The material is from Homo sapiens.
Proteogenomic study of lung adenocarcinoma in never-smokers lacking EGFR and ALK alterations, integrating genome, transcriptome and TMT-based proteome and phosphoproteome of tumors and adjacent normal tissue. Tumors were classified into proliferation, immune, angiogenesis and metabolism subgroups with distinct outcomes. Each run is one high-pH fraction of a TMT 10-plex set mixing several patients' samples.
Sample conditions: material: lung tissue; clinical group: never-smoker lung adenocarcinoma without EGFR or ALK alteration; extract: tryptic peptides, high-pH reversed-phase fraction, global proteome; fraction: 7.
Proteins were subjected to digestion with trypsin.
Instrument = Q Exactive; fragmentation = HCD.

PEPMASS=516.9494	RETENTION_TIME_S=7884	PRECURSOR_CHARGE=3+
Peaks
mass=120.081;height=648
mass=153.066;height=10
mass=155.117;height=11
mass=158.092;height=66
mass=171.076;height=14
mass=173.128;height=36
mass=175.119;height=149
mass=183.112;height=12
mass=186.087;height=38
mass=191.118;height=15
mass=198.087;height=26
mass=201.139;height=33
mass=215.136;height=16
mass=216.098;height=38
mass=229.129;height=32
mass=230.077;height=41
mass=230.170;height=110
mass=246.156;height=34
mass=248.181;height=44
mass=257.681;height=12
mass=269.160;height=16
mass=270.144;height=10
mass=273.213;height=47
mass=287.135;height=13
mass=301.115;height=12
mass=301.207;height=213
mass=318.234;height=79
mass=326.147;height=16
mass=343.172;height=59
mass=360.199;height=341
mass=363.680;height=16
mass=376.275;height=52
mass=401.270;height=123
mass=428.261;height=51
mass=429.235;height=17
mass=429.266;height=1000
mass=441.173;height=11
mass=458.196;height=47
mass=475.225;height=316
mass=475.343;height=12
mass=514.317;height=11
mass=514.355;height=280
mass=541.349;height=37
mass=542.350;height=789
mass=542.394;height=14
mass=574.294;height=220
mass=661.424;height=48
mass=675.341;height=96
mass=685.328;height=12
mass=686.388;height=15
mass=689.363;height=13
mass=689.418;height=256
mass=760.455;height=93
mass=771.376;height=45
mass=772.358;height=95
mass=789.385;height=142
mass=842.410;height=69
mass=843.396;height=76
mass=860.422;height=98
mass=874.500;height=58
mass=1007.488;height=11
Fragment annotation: 429.27 b2; 542.35 b3; 120.08 imm(F); 360.20 y3; 475.23 y4; 514.36 a3; 689.42 b4; 574.29 y5; 301.21 b1; 175.12 y1; 789.39 y7; 401.27 a2; 230.17 intact tag; 860.42 y8; 675.34 y6; 772.36 y7-NH3; 760.46 b5; 843.40 y8-NH3; 842.41 y8-H2O; 158.09 y1-NH3; 343.17 y3-NH3; 874.50 b6; 661.42 a4; 458.20 y4-NH3; 273.21 a1; 771.38 y7-H2O; 230.08 int. DN; 216.10 int. NT; 186.09 int. AN; 246.16 y2; 229.13 y2-NH3; 198.09 int. NT-H2O; 287.14 int. ANT; 301.12 int. DNA; 1007.49 y9
Best candidate: (+229.16)-AQIFANTVDNAR (0.99)
Modified residues: a TMT 6/10/11-plex tag on the N-terminus
Chemical formula: C64[13C]4H110N19[15N]O21
Mass error: +0.3 ppm
Explained intensity: 91%
Source protein: Keratin, type I cytoskeletal 18 (KRT18, P05783)
Residues: 138-149
Protein's organism: Homo sapiens
Observed mass: 1547.826 Da
Order not fixed by the main ion series: none